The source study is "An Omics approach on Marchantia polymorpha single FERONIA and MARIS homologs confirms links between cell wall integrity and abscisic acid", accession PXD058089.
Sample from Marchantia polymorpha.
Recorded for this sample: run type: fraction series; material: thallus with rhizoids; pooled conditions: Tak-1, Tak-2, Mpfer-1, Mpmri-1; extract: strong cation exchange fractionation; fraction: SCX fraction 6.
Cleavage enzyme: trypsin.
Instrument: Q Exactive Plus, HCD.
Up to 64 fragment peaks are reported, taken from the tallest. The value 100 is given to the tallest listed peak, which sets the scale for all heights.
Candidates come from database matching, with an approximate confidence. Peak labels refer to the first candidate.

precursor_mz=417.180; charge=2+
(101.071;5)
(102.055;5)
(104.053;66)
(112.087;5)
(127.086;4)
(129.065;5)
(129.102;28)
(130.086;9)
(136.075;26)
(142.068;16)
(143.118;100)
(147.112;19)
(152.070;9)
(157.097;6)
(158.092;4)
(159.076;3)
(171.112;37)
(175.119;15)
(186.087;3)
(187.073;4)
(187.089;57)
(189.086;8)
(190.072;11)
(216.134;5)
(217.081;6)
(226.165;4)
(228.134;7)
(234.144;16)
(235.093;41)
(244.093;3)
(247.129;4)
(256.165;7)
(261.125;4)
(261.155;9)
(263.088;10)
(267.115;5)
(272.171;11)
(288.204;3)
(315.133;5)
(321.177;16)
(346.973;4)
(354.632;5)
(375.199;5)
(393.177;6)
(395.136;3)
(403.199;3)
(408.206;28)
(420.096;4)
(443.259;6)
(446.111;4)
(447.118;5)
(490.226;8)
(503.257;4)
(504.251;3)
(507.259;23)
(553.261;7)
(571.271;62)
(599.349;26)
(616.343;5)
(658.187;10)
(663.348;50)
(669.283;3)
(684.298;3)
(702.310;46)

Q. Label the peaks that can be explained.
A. 104.053 Imm-M | 129.102 y1-H2O | 130.086 y1-NH3 | 136.075 Imm-Y | 147.112 y1 | 216.134 y2-H2O | 234.144 y2 | 235.093 a2 | 263.088 b2 | 321.177 y3 | 408.206 y4 | 553.261 y5-H2O | 571.271 y5 | 684.298 y6-H2O | 702.310 y6

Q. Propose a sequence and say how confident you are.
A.
#1 MMYSSSK, 0.99